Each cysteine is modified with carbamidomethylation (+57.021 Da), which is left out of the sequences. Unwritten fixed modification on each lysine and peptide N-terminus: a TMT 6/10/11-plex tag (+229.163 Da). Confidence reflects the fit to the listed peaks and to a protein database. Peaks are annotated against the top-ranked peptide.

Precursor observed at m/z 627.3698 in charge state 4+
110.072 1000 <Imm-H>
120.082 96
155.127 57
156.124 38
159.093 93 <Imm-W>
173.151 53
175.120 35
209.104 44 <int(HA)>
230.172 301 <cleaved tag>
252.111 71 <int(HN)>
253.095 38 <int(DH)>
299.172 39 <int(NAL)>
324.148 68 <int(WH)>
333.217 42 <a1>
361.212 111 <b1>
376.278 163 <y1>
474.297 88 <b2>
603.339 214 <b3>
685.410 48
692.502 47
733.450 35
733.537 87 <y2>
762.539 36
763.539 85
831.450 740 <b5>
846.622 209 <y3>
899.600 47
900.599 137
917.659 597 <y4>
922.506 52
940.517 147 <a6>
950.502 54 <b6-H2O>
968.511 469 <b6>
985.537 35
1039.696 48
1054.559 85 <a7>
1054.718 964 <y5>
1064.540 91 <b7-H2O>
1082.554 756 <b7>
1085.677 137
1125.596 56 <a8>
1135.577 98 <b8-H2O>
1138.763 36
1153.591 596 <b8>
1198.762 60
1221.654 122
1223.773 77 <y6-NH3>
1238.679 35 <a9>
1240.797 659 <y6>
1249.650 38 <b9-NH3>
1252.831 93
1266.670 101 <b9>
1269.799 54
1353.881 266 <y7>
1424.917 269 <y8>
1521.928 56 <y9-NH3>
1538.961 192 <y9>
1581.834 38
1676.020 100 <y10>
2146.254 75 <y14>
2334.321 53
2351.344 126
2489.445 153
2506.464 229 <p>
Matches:
* MIELDHNALWHALKK	secure
PTMs: only the fixed ones; Theoretical neutral mass: 2505.4499 Da; Mass error: +0.1 ppm; Bonds covered: 13 of 14; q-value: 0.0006; Source protein: Large ribosomal subunit protein bL25 (rplY, Q0KEP9); Protein's organism: Cupriavidus necator

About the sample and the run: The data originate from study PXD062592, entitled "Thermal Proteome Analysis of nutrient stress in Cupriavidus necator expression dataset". Source organism: Cupriavidus necator H16. The sample: strain: H16; material: cells. Proteolysis: trypsin. Run on Q Exactive. These are deconvoluted peaks, so an ion of higher charge, the precursor included, can appear at its 1+ m/z.